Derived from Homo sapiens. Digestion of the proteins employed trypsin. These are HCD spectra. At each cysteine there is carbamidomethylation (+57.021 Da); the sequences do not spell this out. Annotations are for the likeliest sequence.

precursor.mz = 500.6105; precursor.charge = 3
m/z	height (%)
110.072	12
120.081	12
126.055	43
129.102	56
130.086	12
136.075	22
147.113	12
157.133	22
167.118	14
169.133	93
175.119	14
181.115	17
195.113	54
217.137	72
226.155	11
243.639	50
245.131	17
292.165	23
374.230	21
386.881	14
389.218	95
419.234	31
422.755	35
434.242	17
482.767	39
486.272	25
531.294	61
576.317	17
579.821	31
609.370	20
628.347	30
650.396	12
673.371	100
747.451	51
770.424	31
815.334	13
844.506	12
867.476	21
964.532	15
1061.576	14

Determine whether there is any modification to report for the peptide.
Yes, it is modified: oxidation on M12.

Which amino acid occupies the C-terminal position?
Lysine, i.e. K.

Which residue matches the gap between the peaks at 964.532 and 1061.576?
It works out to 97.044, which fits proline (P) (residue mass 97.053).

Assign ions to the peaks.
  147.113 y1
  576.317 y5
  673.371 y6
  770.424 y7
  867.476 y8
  434.242 y8²⁺
  964.532 y9
  482.767 y9²⁺
  1061.576 y10
  531.294 y10²⁺
  579.821 y11²⁺
  386.881 y11³⁺
  628.347 y12²⁺
  419.234 y12³⁺
  245.131 b2
  129.102 y1-H2O
  130.086 y1-NH3
  609.370 y6-CH4SO
  217.137 a2
  292.165 internal PPP
  389.218 internal PPPP
  486.272 internal PPPPP

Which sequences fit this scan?
LMPPPPPPPGPM[+15.9949]KK 99%